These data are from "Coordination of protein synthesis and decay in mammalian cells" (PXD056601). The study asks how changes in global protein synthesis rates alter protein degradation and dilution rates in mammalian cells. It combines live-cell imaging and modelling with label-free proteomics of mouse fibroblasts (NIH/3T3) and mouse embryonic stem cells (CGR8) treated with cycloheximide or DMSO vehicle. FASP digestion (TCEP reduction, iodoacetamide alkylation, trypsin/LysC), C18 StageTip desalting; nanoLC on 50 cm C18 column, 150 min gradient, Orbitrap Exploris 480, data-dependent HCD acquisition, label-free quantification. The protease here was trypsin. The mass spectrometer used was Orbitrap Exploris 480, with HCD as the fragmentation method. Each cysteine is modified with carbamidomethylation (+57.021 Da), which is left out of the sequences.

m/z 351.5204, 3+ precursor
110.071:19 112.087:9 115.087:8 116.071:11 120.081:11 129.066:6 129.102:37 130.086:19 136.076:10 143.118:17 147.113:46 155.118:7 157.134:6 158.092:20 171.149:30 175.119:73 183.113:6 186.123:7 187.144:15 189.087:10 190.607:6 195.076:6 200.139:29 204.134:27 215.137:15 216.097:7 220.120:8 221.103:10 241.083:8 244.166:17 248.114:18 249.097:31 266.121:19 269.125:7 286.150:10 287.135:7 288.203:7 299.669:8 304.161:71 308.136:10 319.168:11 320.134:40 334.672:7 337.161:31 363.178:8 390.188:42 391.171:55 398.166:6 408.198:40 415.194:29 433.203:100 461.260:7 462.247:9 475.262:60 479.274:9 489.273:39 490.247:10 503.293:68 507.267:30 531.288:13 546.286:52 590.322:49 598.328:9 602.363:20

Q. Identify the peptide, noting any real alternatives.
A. QHAAVLEER, 99%

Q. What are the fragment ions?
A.
mz,ion
110.071,H immonium
112.087,R-NH3 immonium
158.092,y1-NH3
175.119,y1
248.114,b2-H2O
249.097,b2-NH3
266.121,b2
286.150,y2-H2O
287.135,y2-NH3
304.161,y2
320.134,b3-NH3
337.161,b3
390.188,b4-H2O
391.171,b4-NH3
408.198,b4
415.194,y3-H2O
433.203,y3
479.274,a5
507.267,b5
546.286,y4

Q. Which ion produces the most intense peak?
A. m/z: 433.203 | Ion: y3 | Description: the last 3 residues (EER), charge 1+

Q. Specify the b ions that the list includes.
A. b2, b3, b4 and b5.

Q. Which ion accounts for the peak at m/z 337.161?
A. The m/z 337.161 peak is b3, meaning the first 3 residues (QHA), charge 1+.

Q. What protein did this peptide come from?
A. Bifunctional 3'-phosphoadenosine 5'-phosphosulfate synthase 2 (Papss2, O88428), residues 467 to 475.